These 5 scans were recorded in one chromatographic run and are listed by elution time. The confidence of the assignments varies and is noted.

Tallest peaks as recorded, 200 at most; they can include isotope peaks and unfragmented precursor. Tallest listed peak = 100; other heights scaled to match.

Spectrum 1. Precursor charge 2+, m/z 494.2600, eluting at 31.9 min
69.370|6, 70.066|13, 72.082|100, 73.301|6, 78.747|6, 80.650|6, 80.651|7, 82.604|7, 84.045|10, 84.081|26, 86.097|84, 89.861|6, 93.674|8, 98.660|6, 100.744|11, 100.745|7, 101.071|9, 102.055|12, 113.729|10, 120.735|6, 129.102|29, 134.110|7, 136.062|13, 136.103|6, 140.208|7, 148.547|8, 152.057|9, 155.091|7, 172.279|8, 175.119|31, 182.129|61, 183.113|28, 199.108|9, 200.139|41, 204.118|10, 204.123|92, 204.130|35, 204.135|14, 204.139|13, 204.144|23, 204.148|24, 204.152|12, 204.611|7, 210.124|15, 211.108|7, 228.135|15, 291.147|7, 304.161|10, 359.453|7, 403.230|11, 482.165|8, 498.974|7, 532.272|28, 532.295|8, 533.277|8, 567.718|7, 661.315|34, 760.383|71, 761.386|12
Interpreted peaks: y1 at 175.12; y2 at 304.16; y3 at 403.23; y4 at 532.27; y5 at 661.32; y6 at 760.38; b2 at 228.14; b2-H2O at 210.12; b2-NH3 at 211.11; a1 at 101.07; a2 at 200.14; immonium V at 72.08; immonium E-H2O at 84.05; immonium E at 102.06; y4 isotope at 533.28; y6 isotope at 761.39
Assignment: QVVEEVER
Match confidence: 95%
Modifications: none
Molecular formula: C41H70N12O16
Monoisotopic mass: 986.5033 Da
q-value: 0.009
Neutral mass: 986.505 Da

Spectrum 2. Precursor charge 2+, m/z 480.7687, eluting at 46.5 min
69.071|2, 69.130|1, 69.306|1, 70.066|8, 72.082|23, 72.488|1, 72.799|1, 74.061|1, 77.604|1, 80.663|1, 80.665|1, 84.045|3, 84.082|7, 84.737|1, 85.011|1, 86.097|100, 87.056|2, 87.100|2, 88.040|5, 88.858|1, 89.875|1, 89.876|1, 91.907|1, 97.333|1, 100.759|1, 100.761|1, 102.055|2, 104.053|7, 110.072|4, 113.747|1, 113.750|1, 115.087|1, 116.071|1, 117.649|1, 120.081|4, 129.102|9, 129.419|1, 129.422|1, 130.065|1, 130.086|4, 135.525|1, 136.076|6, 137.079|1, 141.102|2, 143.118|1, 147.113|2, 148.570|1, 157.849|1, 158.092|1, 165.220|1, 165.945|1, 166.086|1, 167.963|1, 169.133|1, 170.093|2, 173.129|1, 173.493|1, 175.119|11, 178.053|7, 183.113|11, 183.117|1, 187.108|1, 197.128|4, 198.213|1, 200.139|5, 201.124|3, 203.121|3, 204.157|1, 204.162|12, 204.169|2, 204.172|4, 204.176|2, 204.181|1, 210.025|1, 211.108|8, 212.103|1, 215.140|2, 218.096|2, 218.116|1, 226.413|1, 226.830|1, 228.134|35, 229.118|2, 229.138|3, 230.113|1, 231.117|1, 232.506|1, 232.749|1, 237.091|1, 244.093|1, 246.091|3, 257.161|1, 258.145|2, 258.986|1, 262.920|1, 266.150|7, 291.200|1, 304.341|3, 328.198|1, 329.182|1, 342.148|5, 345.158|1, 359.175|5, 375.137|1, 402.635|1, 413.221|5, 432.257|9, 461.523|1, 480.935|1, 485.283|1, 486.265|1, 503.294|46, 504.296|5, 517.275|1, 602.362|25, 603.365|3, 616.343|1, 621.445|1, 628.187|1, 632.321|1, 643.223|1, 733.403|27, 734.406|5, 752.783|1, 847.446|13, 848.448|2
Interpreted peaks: y1 at 175.12; y4 at 432.26; y5 at 503.29; y6 at 602.36; y7 at 733.40; y8 at 847.45; b2 at 228.13; b3 at 359.18; y1-NH3 at 158.09; y2-NH3 at 257.16; y3-NH3 at 328.20; y5-H2O at 485.28; y5-NH3 at 486.27; b2-NH3 at 211.11; b3-NH3 at 342.15; a2 at 200.14; int. MV-CO at 203.12; int. ASA-H2O at 212.10; int. NM-CO at 218.10; int. ASA at 230.11; int. MV at 231.12; int. NM at 246.09; int. VAS at 258.15; int. VASA at 329.18; int. NMV at 345.16; immonium V at 72.08; immonium L/I at 86.10; immonium N at 87.06; immonium M at 104.05; immonium L/I isotope at 87.10; b2 isotope at 229.14; y5 isotope at 504.30; y6 isotope at 603.37; y7 isotope at 734.41; y8 isotope at 848.45
Assignment: INMVASAVR
Match confidence: 98%
Modifications: none
Molecular formula: C40H73N13O12S
Monoisotopic mass: 959.5222 Da
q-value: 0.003
Neutral mass: 959.523 Da

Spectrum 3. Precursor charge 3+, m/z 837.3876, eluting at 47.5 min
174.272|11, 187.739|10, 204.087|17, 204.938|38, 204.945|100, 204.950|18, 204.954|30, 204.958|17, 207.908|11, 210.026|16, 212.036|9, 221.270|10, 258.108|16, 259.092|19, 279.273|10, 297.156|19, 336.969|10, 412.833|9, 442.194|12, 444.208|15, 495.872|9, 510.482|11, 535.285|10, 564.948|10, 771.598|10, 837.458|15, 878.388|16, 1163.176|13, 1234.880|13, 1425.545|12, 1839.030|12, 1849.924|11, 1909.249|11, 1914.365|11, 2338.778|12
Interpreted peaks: none
Assignment: no peptide assigned
Neutral mass: 2509.141 Da

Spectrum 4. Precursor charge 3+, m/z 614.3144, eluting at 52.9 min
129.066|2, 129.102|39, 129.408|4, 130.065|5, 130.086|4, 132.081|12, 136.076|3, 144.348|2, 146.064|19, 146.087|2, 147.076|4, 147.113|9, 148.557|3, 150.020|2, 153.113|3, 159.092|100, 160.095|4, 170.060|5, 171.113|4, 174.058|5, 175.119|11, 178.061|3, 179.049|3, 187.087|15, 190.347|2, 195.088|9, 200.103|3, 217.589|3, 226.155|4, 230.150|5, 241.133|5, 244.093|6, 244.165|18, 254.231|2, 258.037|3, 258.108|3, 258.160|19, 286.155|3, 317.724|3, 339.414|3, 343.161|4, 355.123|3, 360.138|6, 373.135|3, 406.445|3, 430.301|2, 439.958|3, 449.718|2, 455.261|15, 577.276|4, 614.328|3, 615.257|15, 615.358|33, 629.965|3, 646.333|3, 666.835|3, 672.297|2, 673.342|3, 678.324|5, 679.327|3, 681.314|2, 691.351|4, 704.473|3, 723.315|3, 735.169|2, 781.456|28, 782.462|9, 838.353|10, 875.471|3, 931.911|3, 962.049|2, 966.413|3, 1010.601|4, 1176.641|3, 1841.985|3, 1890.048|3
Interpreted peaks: none
Assignment: none found
Neutral mass: 1839.921 Da

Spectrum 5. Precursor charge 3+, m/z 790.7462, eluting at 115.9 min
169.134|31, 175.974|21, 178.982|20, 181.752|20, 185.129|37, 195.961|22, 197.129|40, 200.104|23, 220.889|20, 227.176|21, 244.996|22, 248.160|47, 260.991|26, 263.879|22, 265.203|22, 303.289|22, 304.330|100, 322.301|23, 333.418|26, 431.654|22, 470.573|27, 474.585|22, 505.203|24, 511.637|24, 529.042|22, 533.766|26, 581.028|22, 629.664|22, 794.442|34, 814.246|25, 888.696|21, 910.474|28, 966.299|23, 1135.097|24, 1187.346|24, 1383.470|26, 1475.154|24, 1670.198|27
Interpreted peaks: none
Assignment: no peptide assigned
Neutral mass: 2369.217 Da

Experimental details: The protease here was trypsin. MS/MS acquired on Q Exactive.